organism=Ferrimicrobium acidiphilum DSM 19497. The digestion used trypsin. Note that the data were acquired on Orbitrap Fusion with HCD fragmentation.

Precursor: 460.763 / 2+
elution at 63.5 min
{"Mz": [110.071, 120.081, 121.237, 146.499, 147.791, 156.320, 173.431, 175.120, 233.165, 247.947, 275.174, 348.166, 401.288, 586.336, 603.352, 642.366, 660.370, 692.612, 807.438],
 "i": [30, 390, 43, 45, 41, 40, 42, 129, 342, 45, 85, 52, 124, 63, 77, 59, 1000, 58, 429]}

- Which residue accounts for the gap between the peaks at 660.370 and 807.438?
  The distance between the peaks is 147.068, which fits the residue mass of phenylalanine (F), 147.068.

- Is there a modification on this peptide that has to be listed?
  The answer is no.

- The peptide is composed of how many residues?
  Peptide length = 8 residues.

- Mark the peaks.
  120.08 immonium F
175.12 y1
233.17 a2
401.29 y3
603.35 y5
660.37 y6
807.44 y7

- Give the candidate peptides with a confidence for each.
  1) LFGSDLIR: 99%

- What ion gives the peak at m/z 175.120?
  m/z 175.120 corresponds to y1, i.e. the last residue (R), charge 1+.

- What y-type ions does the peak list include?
  y1, y3, y5, y6 and y7.

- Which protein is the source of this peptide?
  AAA domain (Dynein-like subfamily) (FEAC_06370, A0A0D8FW56), residues 43 to 50.

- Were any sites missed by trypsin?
  No site was missed.